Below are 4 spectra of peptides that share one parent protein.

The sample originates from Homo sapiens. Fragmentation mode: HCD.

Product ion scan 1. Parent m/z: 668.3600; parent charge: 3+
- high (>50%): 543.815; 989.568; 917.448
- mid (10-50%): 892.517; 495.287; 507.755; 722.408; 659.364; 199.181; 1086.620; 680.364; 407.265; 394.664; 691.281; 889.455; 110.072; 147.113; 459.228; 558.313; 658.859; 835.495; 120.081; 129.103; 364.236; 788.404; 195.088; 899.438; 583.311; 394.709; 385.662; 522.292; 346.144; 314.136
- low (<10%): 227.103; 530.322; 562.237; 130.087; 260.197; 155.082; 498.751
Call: LLHGHTEEPPGLSLDFLK (near certain)
Ion assignments: 147.113 (y1), 260.197 (y2), 407.265 (y3), 522.292 (y4), 722.408 (y6), 835.495 (y7), 892.517 (y8), 989.568 (y9), 495.287 (y9²⁺), 1086.620 (y10), 543.815 (y10²⁺), 364.236 (b3), 558.313 (b5), 659.364 (b6), 788.404 (b7), 394.709 (b7²⁺), 917.448 (b8), 459.228 (b8²⁺), 507.755 (b9²⁺), 129.103 (y1-H2O), 130.087 (y1-NH3), 899.438 (b8-H2O), 498.751 (b9-H2O²⁺), 199.181 (a2), 530.322 (a5), 889.455 (a8), 155.082 (int. PG), 195.088 (int. HG), 227.103 (int. EP), 583.311 (int. PGLSLD), 110.072 (imm(H)), 120.081 (imm(F))

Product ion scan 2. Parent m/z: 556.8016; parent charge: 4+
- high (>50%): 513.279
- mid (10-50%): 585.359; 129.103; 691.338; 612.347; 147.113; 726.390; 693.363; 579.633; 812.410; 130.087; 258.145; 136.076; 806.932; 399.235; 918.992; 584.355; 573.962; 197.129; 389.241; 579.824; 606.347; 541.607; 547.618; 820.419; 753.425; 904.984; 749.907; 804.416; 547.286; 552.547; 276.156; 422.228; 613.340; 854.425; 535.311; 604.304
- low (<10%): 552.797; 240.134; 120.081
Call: RELNVNIYRHTNEPVIEK (near certain)
Ion assignments: 147.113 (y1), 276.156 (y2), 389.241 (y3), 585.359 (y5), 693.363 (y11²⁺), 749.907 (y12²⁺), 806.932 (y13²⁺), 399.235 (b3), 513.279 (b4), 612.347 (b5), 726.390 (b6), 579.824 (b9²⁺), 820.419 (b13²⁺), 547.286 (b13³⁺), 579.633 (b14³⁺), 129.103 (y1-H2O), 130.087 (y1-NH3), 258.145 (y2-H2O), 584.355 (a5), 552.547 (prec-NH3⁴⁺), 197.129 (int. PV), 136.076 (imm(Y)), 547.618 (b13³⁺ iso1), 552.797 (prec-NH3⁴⁺ iso1)

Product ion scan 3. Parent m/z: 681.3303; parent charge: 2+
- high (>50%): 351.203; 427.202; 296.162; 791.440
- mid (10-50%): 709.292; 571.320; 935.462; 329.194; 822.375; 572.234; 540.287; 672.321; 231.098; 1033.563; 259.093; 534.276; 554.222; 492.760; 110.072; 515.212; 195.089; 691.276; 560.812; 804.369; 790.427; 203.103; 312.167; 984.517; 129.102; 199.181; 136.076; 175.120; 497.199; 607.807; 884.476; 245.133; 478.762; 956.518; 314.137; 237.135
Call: (pyro)-QALMLLHGHTEE (near certain)
Ion assignments: 515.212 (y4), 572.234 (y5), 709.292 (y6), 822.375 (y7), 935.462 (y8), 296.162 (b3), 427.202 (b4), 540.287 (b5), 790.427 (b7), 984.517 (b9), 492.760 (b9²⁺), 607.807 (b11²⁺), 259.093 (y2-H2O), 497.199 (y4-H2O), 554.222 (y5-H2O), 691.276 (y6-H2O), 804.369 (y7-H2O), 534.276 (b10-H2O²⁺), 956.518 (a9), 672.321 (prec-H2O²⁺), 195.089 (int. HG), 203.103 (int. TE-CO), 231.098 (int. TE), 245.133 (int. LM), 110.072 (imm(H))

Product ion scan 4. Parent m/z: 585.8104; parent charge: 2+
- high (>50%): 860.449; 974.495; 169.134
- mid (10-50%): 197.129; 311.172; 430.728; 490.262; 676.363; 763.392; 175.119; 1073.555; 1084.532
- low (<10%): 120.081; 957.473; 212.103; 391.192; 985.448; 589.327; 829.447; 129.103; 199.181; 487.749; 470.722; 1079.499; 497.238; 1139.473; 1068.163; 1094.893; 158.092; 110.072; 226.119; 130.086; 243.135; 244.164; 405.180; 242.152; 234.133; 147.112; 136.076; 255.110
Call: PVNPSSVVSER (near certain)
Ion assignments: 175.119 (y1), 391.192 (y3), 490.262 (y4), 589.327 (y5), 676.363 (y6), 763.392 (y7), 860.449 (y8), 430.728 (y8²⁺), 974.495 (y9), 487.749 (y9²⁺), 1073.555 (y10), 197.129 (b2), 311.172 (b3), 158.092 (y1-NH3), 957.473 (y9-NH3), 169.134 (a2), 212.103 (int. NP)

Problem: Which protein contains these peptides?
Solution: 5-hydroxytryptamine receptor 2C (HTR2C, P28335).

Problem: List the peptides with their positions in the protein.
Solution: QALMLLHGHTEE (244-255), LLHGHTEEPPGLSLDFLK (248-265), RELNVNIYRHTNEPVIEK (409-426), PVNPSSVVSER (444-454).

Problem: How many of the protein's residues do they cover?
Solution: Coverage 11% (51/458 residues).